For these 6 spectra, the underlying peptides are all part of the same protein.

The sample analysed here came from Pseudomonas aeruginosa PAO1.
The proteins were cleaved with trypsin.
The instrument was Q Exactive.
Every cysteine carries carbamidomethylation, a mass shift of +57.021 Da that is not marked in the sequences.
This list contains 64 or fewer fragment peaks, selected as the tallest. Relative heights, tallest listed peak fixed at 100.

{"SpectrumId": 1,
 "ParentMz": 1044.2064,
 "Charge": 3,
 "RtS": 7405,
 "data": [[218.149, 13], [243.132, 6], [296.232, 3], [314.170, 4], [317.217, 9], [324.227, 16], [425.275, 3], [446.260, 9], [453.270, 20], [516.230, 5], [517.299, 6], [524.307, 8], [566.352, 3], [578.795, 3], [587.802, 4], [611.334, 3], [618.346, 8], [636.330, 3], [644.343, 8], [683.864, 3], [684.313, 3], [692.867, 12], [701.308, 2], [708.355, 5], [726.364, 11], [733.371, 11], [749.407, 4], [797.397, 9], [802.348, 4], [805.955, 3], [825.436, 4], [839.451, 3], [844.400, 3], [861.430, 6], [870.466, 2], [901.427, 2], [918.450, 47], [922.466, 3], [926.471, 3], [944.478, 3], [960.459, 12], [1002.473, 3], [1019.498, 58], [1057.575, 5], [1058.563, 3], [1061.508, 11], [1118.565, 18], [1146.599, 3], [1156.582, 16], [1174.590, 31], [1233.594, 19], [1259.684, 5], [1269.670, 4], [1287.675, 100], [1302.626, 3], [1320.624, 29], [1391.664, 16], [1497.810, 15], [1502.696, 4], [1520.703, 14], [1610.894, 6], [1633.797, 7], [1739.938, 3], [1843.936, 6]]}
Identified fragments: y2 (218.149), y3 (317.217), y4 (446.260), y5 (517.299), y6 (618.346), y7 (733.371), y8 (861.430), y9 (918.450), y10 (1019.498), y11 (1118.565), y12 (1233.594), y13 (1320.624), y14 (1391.664), y15 (1520.703), y16 (1633.797), y18 (1843.936), y18²⁺ (922.466), b7 (684.313), b8 (797.397), b9 (960.459), b10 (1061.508), b11 (1174.590), b11²⁺ (587.802), b12 (1287.675), b12²⁺ (644.343), b13²⁺ (692.867), b14 (1497.810), b14²⁺ (749.407), b15 (1610.894), b15²⁺ (805.955), b16 (1739.938), b16²⁺ (870.466), y8-NH3 (844.400), y9-NH3 (901.427), y10-NH3 (1002.473), y13-H2O (1302.626), y15-H2O (1502.696), b11-H2O (1156.582), b11-H2O²⁺ (578.795), b12-H2O (1269.670), b13-H2O²⁺ (683.864), a11 (1146.599), a12 (1259.684), internal IE (243.132), internal IEA (314.170), internal LLP (324.227), internal TLLP (425.275), internal PIIE (453.270), internal PIIEA (524.307)
Leading candidate: MVAGTSHLYTLLPIIEASDVTGQDTAEVAK
Confidence: 99%
Could also be: none close

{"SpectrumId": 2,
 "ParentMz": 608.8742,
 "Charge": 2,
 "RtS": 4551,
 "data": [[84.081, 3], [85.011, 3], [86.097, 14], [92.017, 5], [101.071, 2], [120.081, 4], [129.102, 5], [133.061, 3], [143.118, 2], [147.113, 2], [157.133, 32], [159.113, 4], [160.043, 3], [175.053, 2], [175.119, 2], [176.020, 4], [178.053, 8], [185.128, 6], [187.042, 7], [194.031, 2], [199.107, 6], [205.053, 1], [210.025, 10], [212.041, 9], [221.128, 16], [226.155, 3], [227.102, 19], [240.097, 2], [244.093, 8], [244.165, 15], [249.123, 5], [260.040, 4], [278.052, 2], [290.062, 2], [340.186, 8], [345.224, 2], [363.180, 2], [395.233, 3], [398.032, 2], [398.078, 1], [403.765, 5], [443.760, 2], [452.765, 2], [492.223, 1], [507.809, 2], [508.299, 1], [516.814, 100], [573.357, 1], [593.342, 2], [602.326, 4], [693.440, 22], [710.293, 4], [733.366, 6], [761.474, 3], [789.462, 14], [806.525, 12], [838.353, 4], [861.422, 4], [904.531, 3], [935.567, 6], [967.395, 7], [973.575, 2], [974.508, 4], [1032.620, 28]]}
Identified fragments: y1 (147.113), y2 (244.165), y6 (693.440), y7 (806.525), y7²⁺ (403.765), y8 (935.567), y9 (1032.620), y9²⁺ (516.814), y10²⁺ (573.357), b2 (185.128), b9 (973.575), y1-H2O (129.102), y2-H2O (226.155), y9-H2O²⁺ (507.809), y9-NH3²⁺ (508.299), a2 (157.133), internal PE-CO (199.107), internal PE (227.102), internal IPE (340.186), internal PELPR (593.342), Imm-K-NH3 (84.081), Imm-L/I (86.097)
Leading candidate: AIPELPRPVPK
Confidence: 99%
Could also be: none close

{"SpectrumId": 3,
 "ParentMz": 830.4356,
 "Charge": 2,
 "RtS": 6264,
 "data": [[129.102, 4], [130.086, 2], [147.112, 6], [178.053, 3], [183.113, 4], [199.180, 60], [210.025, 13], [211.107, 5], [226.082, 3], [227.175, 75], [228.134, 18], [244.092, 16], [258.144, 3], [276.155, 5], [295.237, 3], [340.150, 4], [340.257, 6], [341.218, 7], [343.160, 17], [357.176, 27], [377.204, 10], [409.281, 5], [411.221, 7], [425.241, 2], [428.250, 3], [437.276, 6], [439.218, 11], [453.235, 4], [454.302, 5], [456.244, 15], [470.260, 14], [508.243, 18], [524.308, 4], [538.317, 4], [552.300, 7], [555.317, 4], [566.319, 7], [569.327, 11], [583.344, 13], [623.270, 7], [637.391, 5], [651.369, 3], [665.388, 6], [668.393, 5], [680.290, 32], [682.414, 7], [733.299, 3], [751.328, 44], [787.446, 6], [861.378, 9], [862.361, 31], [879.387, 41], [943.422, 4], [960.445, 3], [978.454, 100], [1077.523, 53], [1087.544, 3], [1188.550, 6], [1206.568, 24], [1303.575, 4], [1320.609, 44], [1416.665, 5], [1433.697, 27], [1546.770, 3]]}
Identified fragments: y1 (147.112), y2 (276.155), y3 (377.204), y4 (508.243), y5 (623.270), y6 (680.290), y7 (751.328), y8 (879.387), y9 (978.454), y10 (1077.523), y11 (1206.568), y12 (1320.609), y13 (1433.697), y14 (1546.770), b2 (227.175), b3 (340.257), b4 (454.302), b5 (583.344), b6 (682.414), y1-H2O (129.102), y1-NH3 (130.086), y2-H2O (258.144), y8-H2O (861.378), y8-NH3 (862.361), y9-H2O (960.445), y11-H2O (1188.550), y12-NH3 (1303.575), y13-NH3 (1416.665), b4-NH3 (437.276), b5-NH3 (566.319), b6-NH3 (665.388), a2 (199.180), internal NE-H2O (226.082), internal LN (228.134), internal NE (244.092), internal LLN (341.218), internal NEV (343.160), internal LNE (357.176), internal LNEV (456.244), internal LLNE (470.260)
Leading candidate: ILLNEVVQAGDMTEK
Confidence: 99%
Could also be: none close

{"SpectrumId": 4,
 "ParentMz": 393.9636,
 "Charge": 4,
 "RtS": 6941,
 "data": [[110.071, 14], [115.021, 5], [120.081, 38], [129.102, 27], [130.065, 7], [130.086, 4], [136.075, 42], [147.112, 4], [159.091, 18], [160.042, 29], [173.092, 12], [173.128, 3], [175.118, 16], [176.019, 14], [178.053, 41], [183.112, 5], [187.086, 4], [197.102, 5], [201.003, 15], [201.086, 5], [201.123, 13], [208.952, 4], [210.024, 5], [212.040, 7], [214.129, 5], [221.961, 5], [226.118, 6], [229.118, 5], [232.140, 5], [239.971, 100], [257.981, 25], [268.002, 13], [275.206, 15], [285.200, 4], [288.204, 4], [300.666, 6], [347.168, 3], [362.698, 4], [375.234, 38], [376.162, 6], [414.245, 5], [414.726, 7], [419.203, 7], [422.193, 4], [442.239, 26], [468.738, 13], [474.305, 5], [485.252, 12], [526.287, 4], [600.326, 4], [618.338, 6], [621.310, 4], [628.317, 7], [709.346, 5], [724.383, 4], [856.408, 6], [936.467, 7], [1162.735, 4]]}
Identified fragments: y1 (175.118), y2 (288.204), y3 (375.234), y4 (474.305), b6 (724.383), b6²⁺ (362.698), b8 (936.467), b8²⁺ (468.738), Imm-H (110.071), Imm-Y (136.075)
Leading candidate: VHRPAYPDYVSIR
Confidence: 99%
Could also be: none close

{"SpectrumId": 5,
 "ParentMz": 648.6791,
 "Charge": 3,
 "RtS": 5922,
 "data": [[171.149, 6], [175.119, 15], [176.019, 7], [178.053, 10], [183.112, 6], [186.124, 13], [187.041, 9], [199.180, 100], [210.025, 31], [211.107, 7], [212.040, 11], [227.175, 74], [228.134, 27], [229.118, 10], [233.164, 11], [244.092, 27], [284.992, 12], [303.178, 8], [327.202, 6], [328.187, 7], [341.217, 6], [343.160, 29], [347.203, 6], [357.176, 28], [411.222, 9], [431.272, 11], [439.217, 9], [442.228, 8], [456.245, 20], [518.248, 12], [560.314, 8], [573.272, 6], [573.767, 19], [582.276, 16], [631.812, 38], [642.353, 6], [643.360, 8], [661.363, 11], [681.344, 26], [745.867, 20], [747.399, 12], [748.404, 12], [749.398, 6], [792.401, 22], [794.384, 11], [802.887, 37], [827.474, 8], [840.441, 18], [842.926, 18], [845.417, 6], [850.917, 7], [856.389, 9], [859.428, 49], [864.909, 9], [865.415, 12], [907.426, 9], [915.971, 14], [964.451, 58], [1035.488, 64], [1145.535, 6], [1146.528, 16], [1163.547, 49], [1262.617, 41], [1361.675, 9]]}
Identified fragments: y1 (175.119), y2 (303.178), y3 (431.272), y4 (560.314), y5 (661.363), y6 (792.401), y7 (907.426), y8 (964.451), y9 (1035.488), y9²⁺ (518.248), y10 (1163.547), y10²⁺ (582.276), y11 (1262.617), y11²⁺ (631.812), y12 (1361.675), y12²⁺ (681.344), y13²⁺ (745.867), y14²⁺ (802.887), y15²⁺ (859.428), y16²⁺ (915.971), b2 (227.175), y10-H2O (1145.535), y10-NH3 (1146.528), y10-H2O²⁺ (573.272), y10-NH3²⁺ (573.767), y15-NH3²⁺ (850.917), a2 (199.180), internal EV-H2O (211.107), internal LN (228.134), internal EV (229.118), internal NE (244.092), internal VVQ (327.202), internal EVV (328.187), internal LLN (341.217), internal NEV (343.160), internal LNE (357.176), internal NEVV (442.228), internal LNEV (456.245)
Leading candidate: ILLNEVVQAGDMTEKQR
Confidence: 99%
Could also be: none close

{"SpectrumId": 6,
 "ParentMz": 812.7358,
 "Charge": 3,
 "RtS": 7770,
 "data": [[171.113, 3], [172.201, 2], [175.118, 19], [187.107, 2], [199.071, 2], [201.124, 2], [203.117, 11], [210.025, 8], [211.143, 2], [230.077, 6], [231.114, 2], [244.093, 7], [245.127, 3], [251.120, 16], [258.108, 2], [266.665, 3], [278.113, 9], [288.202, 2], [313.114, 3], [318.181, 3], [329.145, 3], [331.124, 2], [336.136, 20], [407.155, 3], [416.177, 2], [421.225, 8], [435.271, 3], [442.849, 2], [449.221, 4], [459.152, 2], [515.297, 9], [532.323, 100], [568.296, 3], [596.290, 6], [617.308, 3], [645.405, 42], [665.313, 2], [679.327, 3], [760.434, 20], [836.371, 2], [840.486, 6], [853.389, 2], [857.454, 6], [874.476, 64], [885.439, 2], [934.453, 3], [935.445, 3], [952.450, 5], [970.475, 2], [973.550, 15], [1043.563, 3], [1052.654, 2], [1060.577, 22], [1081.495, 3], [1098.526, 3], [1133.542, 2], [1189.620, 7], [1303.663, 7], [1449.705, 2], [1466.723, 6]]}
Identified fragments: y1 (175.118), y2 (288.202), y3 (435.271), y4 (532.323), y4²⁺ (266.665), y5 (645.405), y6 (760.434), y7 (874.476), y8 (973.550), y9 (1060.577), y10 (1189.620), y11 (1303.663), y12 (1466.723), b3 (336.136), b4 (449.221), b5 (596.290), b9 (970.475), b10 (1133.542), y4-NH3 (515.297), y7-NH3 (857.454), y12-NH3 (1449.705), b6-H2O (679.327), b8-H2O (853.389), b9-H2O (952.450), a2 (251.120), a4 (421.225), a5 (568.296), internal GL (171.113), internal SV (187.107), internal IP (211.143), internal ND (230.077), internal NE (244.093), internal PF (245.127), internal YN (278.113), internal NES-H2O (313.114), internal GLF (318.181), internal VND (329.145), internal NES (331.124), internal YNE (407.155), internal SVND (416.177)
Leading candidate: FMGLFTSSVYNESVNDIPFIR
Confidence: 99%
Could also be: none close

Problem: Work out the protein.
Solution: NAD-specific glutamate dehydrogenase (gdhB, Q9HZE0).